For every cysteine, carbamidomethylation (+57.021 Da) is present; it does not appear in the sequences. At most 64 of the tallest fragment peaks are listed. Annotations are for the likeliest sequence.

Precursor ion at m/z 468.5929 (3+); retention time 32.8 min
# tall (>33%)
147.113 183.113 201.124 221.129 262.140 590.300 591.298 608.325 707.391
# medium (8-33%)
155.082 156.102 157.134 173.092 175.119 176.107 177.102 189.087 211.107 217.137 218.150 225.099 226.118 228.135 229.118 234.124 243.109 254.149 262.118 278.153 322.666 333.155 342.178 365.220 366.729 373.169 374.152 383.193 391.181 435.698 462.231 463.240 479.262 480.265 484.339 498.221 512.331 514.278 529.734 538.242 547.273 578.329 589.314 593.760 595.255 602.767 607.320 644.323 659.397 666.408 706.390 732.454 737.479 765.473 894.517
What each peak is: 147.113 y1, 221.129 a2, 254.149 int PGV, 262.140 y2, 322.666 y6^2, 373.169 y3-H2O, 374.152 y3-NH3, 383.193 int PGVE, 391.181 y3, 498.221 int PGVED, 514.278 y10^2, 547.273 y5, 578.329 y11^2, 644.323 y6
Plausible peptides:
- TFKGRGIPGVEDK, probability 99%
Molecular formula: C62H102N18O19; Theoretical neutral mass: 1402.7569 Da; Share of listed intensity explained: 27%; Cleavages seen: 7 of 12; Source protein: Transketolase (TKT, A0A9L0SW60); Location: 242-254; Species: Equus caballus
Probable second peptide in the scan: EVVQNFAK [z=2] - 218.150 y2, 229.118 b2, 365.220 y3, 479.262 y4, 607.320 y5, 706.390 y6

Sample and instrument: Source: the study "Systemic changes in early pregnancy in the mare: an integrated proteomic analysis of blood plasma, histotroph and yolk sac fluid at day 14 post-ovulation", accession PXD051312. Sampled organism(s): Equus caballus. The sample was digested using trypsin. Precursors were fragmented using HCD.